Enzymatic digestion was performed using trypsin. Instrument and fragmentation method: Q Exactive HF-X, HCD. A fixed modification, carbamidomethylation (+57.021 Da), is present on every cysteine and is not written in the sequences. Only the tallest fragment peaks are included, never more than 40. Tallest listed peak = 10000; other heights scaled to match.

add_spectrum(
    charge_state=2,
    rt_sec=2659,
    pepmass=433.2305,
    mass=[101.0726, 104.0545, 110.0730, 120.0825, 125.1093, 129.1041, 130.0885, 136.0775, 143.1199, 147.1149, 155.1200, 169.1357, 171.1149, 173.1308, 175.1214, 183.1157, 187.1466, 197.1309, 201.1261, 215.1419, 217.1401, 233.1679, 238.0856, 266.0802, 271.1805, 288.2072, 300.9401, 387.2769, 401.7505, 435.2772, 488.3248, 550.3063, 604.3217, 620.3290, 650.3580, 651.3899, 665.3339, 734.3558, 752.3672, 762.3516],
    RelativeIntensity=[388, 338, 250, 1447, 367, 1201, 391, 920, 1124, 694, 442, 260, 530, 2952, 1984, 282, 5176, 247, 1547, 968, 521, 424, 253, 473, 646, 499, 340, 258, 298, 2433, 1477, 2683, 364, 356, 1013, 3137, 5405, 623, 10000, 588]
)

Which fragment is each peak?
120.0825 immonium F | 173.1308 a2 | 175.1214 y1 | 183.1157 b2-H2O | 201.1261 b2 | 271.1805 y2-NH3 | 288.2072 y2 | 435.2772 y3 | 550.3063 y4 | 665.3339 y5 | 734.3558 y6-H2O | 752.3672 y6

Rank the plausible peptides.
LSDDFLR
Match confidence: near certain

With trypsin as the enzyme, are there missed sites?
Count: 0.

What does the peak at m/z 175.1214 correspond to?
m/z 175.1214 corresponds to y1, i.e. the last residue (R), charge 1+.

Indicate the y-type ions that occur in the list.
y1, y2, y3, y4, y5 and y6.